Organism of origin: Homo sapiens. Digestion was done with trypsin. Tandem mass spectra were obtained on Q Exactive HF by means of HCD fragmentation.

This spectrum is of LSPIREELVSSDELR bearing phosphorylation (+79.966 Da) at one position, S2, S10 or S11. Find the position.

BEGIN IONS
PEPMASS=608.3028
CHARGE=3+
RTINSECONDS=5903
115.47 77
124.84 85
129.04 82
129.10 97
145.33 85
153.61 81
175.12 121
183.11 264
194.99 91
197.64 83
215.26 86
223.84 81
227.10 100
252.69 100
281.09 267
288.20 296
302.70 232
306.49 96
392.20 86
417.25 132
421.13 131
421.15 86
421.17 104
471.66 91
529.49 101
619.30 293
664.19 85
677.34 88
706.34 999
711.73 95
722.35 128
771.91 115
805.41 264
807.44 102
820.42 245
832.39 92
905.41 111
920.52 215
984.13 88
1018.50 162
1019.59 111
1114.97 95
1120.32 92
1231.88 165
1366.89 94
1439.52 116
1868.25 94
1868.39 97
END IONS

b2 at 281.09, y6 at 706.34 and y7 at 805.41 will fit S2 but will not fit S10. The evidence from b2 at 281.09, y5 at 619.30 and y6 at 706.34 fits S2 and not S11. With the modification at S2, the peptide reads LS[Phospho]PIREELVSSDELR.

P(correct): 99%
Annotation: y1 = 175.12; b2-98 = 183.11; b2 = 281.09; y2 = 288.20; y3 = 417.25; y5 = 619.30; y6 = 706.34; y13^2 = 771.91; y7 = 805.41; b7-98 = 807.44; b7 = 905.41; b8-98 = 920.52; b8 = 1018.50; b9-98 = 1019.59